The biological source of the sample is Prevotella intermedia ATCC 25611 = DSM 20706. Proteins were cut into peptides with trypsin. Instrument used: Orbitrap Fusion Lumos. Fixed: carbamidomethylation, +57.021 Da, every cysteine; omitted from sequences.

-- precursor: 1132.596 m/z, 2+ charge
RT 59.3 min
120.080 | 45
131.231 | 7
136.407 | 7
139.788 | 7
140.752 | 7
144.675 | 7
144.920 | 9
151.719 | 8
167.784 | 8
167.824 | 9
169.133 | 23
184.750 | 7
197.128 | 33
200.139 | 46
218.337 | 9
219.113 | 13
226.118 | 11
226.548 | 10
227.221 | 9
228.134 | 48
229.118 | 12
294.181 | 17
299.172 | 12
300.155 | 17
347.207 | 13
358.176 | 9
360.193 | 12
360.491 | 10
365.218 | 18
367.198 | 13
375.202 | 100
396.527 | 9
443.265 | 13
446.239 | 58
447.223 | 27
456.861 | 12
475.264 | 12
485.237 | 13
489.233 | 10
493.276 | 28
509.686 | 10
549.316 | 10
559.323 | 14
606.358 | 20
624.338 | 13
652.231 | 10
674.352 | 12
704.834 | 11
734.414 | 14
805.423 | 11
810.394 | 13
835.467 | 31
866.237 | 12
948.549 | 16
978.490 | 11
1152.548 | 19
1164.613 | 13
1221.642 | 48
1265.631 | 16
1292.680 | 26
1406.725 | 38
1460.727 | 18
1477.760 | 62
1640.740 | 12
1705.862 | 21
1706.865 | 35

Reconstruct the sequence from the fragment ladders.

The precursor, m/z 1132.596 with charge state 2+, has neutral mass 2263.177 Da.

From a start of water plus a proton (19.018), the y ions read from the C-terminal end:
y2 294.181: +275.163 = a gap that could be F + K
y3 365.218: +71.037 = A
y4 493.276: +128.058 = Q
y5 606.358: +113.082 = L/I
y6 734.414: +128.056 = Q
y7 835.467: +101.053 = T
y8 948.549: +113.082 = L/I
y10 1164.613: +216.064 = a gap that could be D + T, or E + S
y11 1221.642: +57.029 = G
y12 1292.680: +71.038 = A
y13 1406.725: +114.045 = N
y14 1477.760: +71.035 = A
y16 1705.862: +228.102 = a gap that could be D + L/I, or E + V, or M + P, or N + N
Final y -> MH+: 558.32 = an unassigned stretch

b ladder as read from the N-terminus, with a proton (1.007) as the base:
b2 228.134: +227.127 = a gap that could be A + R, or L/I + N, or Q + V
b3 375.202: +147.068 = F
b4 446.239: +71.037 = A
b5 559.323: +113.084 = L/I
b6 674.352: +115.029 = D

Given the precursor mass, the b ion at 674.352 and the y ion at 1477.760 break bonds that are 113.08 apart: L/I

So far the sequence reads [227.127 Da]FALDLANAG[216.064 Da]LTQLQA[275.163 Da], with masses in place of the unread parts. L stands for leucine or isoleucine, which have the same mass.

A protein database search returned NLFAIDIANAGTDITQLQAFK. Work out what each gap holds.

NL weighs 227.127, for the gap of 227.127.
TD weighs 216.075, for the gap of 216.064.
FK weighs 275.163, for the gap of 275.163.
The peptide's calculated mass is 2263.185 Da.

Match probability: 0.99
Peak identities:
375.202 b3
1477.760 y14
446.239 b4
1221.642 y11
228.134 b2
200.139 a2
120.080 Imm-F
1406.725 y13
1706.865 y16 iso1
835.467 y7
493.276 y4
447.223 internal-FAID
1292.680 y12
1705.862 y16
606.358 y5
1460.727 y14-NH3
365.218 y3
300.155 internal-AID
294.181 y2
948.549 y8
559.323 b5
734.414 y6
219.113 internal-FA
1164.613 y10
347.207 a3
299.172 internal-IAN
475.264 y4-H2O
674.352 b6
229.118 internal-ID
358.176 b3-NH3